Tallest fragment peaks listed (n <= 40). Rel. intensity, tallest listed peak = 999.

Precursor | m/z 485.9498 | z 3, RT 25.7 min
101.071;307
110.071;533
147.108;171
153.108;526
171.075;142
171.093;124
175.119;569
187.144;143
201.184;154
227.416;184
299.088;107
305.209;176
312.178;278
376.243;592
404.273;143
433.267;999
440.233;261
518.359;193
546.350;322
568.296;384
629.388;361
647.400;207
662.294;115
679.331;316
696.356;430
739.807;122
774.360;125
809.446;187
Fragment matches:
imm. Q: 101.071
imm. H: 110.071
y1: 175.119
whole tag: 305.209
y2: 312.178
b1: 376.243
b2: 433.267
y3: 440.233
a3: 518.359
b3: 546.350
y4: 568.296
b4-H2O: 629.388
b4: 647.400
y5-NH3: 679.331
y5: 696.356
y6: 809.446
Ranking:
1. (itraq8)-AGLTLQQQHR - 0.99
Calculated mass: 1454.8261 Da | Bonds covered: 9 of 9 | Protein match: Estrogen receptor (ESR1, A0A452EJX7) | Residues: 494-503 | Organism: Capra hircus | Order not fixed by the main ion series: none

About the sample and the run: The biological material was derived from Capra hircus. Experimental condition: strain: Anhui white goat; material: ovary; itraq mix: prepubertal and pubertal ovaries. The protein sample was treated with trypsin for digestion. For these measurements the instrument was Q Exactive HF.